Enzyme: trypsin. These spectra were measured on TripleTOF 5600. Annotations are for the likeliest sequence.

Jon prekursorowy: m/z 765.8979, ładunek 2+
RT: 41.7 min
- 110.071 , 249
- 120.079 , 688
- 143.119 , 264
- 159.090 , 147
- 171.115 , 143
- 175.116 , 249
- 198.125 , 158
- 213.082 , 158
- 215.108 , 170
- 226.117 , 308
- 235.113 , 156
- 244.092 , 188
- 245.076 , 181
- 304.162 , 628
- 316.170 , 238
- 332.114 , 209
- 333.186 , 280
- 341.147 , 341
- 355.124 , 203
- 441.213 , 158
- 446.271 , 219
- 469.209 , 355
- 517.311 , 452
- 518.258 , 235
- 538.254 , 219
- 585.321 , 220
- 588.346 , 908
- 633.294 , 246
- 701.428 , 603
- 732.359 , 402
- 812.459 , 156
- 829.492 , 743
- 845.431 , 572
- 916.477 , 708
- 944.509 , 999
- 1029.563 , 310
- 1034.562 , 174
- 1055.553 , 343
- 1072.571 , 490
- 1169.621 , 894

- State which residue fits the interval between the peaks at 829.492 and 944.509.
  The interval measures 115.017 and matches aspartate (D), residue mass 115.027.

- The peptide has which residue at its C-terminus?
  Arginine, i.e. R.

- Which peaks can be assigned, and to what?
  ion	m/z
imm(F)	120.08
y1	175.12
internal PQ-CO	198.13
internal PQ	226.12
internal QD	244.09
y3	333.19
internal PQD	341.15
b4-H2O	441.21
y4	446.27
y5	517.31
y11++	585.32
y6	588.35
y7	701.43
y8-NH3	812.46
y8	829.49
y9	944.51
y10-NH3	1055.55
y10	1072.57
y11	1169.62

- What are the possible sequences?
  VDFPQDQLAALTGR
Estimated confidence: 99%

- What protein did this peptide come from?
  Malate dehydrogenase, mitochondrial (MDH2, A0A5F9CN88), residues 258 to 271.

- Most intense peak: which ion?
  Peak at m/z 944.509, assigned y9: the last 9 residues (DQLAALTGR), charge 1+.